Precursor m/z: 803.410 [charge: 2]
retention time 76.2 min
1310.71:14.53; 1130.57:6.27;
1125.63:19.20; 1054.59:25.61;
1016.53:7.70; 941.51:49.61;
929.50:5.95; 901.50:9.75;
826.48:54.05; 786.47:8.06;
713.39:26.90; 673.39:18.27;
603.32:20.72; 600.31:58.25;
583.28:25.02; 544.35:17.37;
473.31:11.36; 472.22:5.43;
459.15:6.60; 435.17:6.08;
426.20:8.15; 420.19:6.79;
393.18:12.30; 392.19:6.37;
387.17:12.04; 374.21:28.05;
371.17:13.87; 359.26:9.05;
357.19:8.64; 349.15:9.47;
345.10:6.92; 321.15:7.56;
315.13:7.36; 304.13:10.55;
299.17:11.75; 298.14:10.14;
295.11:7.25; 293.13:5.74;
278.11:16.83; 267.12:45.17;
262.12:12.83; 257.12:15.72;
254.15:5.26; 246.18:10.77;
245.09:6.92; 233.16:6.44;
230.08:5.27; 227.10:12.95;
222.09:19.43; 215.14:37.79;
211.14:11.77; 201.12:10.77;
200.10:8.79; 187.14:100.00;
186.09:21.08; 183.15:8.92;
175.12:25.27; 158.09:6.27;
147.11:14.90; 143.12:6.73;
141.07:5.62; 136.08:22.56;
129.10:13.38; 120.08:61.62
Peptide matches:
  TLFNNDDIEANLVK: 0.99
PTMs: none
Monoisotopic mass: 1604.8046 Da
Intensity explained: 33%
Bond coverage: 11 of 13
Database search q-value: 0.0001
Precursor neutral mass: 1604.805 Da
Matched peaks: 120.08 [imm F], 129.10 [y1-H2O+], 147.11 [y1+], 187.14 [a2+], 215.14 [b2+], 246.18 [y2+], 299.17 [int ANL], 315.13 [int EAN], 345.10 [int NDD], 359.26 [y3+], 459.15 [int NNDD], 473.31 [y4+], 544.35 [y5+], 673.39 [y6+], 786.47 [y7+], 901.50 [y8+], 1016.53 [y9+], 1130.57 [y10+]

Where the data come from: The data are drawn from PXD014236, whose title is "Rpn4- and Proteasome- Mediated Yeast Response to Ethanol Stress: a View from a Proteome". The sample is from Saccharomyces cerevisiae. Enzyme: trypsin. The data come from Q Exactive HF.